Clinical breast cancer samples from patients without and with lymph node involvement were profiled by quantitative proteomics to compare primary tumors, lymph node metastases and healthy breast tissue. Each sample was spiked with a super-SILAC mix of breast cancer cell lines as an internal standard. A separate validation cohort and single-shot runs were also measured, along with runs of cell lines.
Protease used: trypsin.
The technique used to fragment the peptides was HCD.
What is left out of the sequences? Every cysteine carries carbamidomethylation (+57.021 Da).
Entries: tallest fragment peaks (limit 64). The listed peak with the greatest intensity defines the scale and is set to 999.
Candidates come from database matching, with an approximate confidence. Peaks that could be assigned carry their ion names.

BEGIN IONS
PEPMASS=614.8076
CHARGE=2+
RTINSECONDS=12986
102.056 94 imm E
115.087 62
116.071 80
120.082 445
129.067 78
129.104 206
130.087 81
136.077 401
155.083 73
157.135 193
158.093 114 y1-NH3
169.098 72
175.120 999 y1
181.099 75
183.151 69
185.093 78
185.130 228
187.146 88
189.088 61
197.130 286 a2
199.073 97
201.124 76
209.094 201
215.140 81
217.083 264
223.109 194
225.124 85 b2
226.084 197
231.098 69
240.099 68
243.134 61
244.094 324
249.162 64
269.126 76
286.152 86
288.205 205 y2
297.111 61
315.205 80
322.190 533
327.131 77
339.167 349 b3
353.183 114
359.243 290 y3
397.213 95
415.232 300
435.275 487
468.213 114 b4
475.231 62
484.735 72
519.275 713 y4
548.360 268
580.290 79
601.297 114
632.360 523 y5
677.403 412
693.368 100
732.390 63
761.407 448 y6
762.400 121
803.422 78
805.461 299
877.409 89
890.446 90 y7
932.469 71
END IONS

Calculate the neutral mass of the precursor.
The calculation (m/z − 1.00728) × 2 returns 1227.601 Da.

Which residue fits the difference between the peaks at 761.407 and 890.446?
The separation is 129.039, consistent with glutamate (E) at residue mass 129.043.

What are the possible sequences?
[Gln->pyro-Glu]-QLNEELCALR (confident, 99%)

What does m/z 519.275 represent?
For m/z 519.275, the assignment is y4: the last 4 residues (CALR), charge 1+.